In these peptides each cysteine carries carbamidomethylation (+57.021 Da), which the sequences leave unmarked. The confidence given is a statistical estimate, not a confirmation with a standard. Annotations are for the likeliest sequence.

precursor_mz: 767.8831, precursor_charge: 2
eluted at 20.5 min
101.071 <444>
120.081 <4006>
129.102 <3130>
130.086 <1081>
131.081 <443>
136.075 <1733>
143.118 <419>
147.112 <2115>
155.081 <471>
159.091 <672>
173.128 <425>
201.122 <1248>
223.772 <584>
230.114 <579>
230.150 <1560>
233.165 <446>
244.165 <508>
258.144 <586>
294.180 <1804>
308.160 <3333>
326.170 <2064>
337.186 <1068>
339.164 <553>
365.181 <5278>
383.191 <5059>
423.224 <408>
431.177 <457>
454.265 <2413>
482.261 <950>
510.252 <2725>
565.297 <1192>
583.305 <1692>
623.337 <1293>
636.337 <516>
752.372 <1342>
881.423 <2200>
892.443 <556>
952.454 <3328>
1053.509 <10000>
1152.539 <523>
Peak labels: Imm-Q = 101.071; Imm-F = 120.081; y1-H2O = 129.102; y1-NH3 = 130.086; y1 = 147.112; int(VT-CO) = 173.128; int(VT) = 201.122; int(TGV) = 258.144; y2 = 294.180; b3-H2O = 308.160; b3 = 326.170; b4-H2O = 365.181; b4 = 383.191; y3 = 423.224; int(TAEE) = 431.177; a5 = 454.265; b5 = 482.261; y4 = 510.252; b6-H2O = 565.297; b6 = 583.305; y5 = 623.337; b7-H2O = 636.337; y6 = 752.372; y7 = 881.423; y8 = 952.454; y9 = 1053.509
Rank 1: (pyro)-QLTGVTAEELSEFK, 99%
Modifications: cyclisation to pyroglutamate on the N-terminus
Chemical formula: C68H107N15O25
Monoisotopic mass: 1533.7563 Da
Share of listed intensity explained: 85%
Bond coverage: 11 of 13
Stretches of unproven order: Q1-T3

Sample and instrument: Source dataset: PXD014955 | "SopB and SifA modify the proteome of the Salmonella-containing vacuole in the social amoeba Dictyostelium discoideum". The study covers Dictyostelium discoideum and Salmonella enterica subsp. enterica serovar Typhimurium str. 14028S. Sample conditions: fraction: gel slice 3. Enzyme used for proteolysis: trypsin. Fragment spectra were generated by HCD and measured on Q Exactive.